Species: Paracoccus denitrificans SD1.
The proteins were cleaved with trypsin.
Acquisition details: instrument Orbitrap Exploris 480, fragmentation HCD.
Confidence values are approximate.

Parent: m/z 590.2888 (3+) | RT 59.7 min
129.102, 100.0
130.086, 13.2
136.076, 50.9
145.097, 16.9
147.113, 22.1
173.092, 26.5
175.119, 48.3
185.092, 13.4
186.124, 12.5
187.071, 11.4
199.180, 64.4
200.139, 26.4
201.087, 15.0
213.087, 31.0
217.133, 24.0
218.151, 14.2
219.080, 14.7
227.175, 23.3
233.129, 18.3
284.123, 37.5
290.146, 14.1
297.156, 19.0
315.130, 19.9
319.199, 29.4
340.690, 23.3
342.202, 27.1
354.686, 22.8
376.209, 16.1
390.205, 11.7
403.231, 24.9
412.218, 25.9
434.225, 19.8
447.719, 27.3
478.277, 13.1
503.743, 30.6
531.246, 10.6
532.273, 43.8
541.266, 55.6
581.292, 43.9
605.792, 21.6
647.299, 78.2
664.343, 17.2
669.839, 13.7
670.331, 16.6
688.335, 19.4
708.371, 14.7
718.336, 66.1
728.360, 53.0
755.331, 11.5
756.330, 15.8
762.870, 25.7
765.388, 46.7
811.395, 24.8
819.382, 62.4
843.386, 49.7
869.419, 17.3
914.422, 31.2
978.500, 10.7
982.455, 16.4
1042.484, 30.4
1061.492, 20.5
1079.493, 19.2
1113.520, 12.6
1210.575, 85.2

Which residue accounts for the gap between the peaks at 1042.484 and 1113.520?
Gap 71.036: alanine (A), residue mass 71.037.

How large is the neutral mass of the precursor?
That works out to 1767.845 Da: (m/z − 1.00728) × 3.

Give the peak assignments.
147.11 -> y1, 218.15 -> y2, 319.20 -> y3, 434.23 -> y4, 581.29 -> y5, 728.36 -> y6, 843.39 -> y7, 914.42 -> y8, 1042.48 -> y10, 1113.52 -> y11, 1210.58 -> y12, 605.79 -> y12^2, 669.84 -> y13^2, 762.87 -> y15^2, 811.40 -> y16^2, 541.27 -> y16^3, 129.10 -> y1-18, 130.09 -> y1-17, 200.14 -> y2-18, 217.13 -> a2, 284.12 -> int PDA, 297.16 -> int PAGA, 315.13 -> int GAAD, 412.22 -> int PDAK

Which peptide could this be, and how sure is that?
* FPDAKPAGAADFFDTAK 99%